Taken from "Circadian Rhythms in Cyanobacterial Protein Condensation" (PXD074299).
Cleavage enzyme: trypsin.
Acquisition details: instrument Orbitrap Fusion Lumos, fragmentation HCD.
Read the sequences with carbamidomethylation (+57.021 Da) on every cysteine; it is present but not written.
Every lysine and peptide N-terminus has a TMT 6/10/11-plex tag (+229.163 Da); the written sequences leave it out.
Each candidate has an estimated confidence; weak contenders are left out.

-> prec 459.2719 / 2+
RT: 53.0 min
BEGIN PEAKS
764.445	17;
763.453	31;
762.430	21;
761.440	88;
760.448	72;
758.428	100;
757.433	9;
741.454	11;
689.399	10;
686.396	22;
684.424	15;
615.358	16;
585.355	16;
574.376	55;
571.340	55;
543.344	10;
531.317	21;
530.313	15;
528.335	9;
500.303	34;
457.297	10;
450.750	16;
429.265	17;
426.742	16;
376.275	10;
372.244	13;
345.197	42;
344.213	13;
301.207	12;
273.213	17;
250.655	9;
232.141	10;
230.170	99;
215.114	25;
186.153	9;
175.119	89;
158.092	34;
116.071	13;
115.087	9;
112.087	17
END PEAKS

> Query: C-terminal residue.
The residue is arginine (R).

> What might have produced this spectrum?
NLAGTGR
Assignment confidence: 0.99

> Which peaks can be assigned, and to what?
- imm R-NH3, 112.087
- y1-NH3, 158.092
- y1, 175.119
- y2-NH3, 215.114
- cleaved tag, 230.170
- y2, 232.141
- b1, 344.213
- b2, 457.297
- b3, 528.335
- b4, 585.355

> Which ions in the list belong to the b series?
b1, b2, b3 and b4.